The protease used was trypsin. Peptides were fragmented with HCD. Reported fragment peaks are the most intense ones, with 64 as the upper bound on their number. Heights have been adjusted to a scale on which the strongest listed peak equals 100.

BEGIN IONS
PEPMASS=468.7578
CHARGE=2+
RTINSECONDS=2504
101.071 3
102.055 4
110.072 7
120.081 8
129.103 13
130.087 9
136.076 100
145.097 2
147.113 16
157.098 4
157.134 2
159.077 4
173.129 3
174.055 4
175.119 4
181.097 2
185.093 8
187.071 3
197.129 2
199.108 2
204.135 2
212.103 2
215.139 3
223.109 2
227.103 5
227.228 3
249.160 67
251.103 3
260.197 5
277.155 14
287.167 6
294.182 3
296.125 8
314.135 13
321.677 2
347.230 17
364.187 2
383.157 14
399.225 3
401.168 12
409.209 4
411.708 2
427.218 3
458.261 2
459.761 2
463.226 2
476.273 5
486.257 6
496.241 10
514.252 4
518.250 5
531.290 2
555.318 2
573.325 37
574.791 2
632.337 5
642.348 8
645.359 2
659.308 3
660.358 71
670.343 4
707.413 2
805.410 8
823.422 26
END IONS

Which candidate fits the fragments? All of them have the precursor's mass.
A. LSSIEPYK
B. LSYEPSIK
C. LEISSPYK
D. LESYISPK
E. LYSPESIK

E, peptide LYSPESIK. Looking at matched b and y ions, we get 2 for A, 7 for B, 2 for C, 2 for D and 10 for E.

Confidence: 0.99
Labelled peaks:
102.055  immonium E
129.103  y1-H2O
130.087  y1-NH3
136.076  immonium Y
147.113  y1
157.098  internal SP-CO
185.093  internal SP
199.108  internal PE-CO
223.109  internal YS-CO
227.103  internal PE
249.160  a2
251.103  internal YS
260.197  y2
277.155  b2
287.167  y5^2+
296.125  internal SPE-H2O
314.135  internal SPE
321.677  y6-H2O^2+
347.230  y3
364.187  b3
401.168  internal SPES
427.218  internal PESI
458.261  y4-H2O
476.273  y4
555.318  y5-H2O
573.325  y5
642.348  y6-H2O
659.308  b6-H2O
660.358  y6
805.410  y7-H2O
823.422  y7